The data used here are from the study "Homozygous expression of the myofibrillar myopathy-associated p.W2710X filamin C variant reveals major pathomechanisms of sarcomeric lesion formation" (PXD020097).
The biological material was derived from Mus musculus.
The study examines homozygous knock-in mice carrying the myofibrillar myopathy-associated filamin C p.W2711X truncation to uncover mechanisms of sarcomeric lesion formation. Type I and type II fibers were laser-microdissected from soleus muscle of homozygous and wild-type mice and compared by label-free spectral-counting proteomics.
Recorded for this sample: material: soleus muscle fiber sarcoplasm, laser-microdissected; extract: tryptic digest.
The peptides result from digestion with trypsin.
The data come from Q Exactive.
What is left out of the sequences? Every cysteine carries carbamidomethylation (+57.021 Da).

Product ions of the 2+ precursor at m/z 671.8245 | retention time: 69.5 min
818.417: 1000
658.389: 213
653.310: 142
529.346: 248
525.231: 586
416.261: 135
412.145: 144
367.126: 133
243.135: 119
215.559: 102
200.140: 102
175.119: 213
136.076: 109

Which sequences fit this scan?
* [-17.0265]-QEGNLCELQIR (confidence 99%)

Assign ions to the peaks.
y1 at 175.119 | internal EL at 243.135 | b4 at 412.145 | y3 at 416.261 | b5 at 525.231 | y4 at 529.346 | y5 at 658.389 | y6 at 818.417

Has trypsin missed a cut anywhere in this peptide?
Missed cleavages: none.

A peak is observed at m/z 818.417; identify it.
m/z 818.417 corresponds to y6, i.e. the last 6 residues (CELQIR), charge 1+.

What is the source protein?
Obscurin (Obscn, A2AAJ9), residues 4707 to 4717.

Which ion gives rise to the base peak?
The peak at m/z 818.417 comes from y6, that is, the last 6 residues (CELQIR), charge 1+.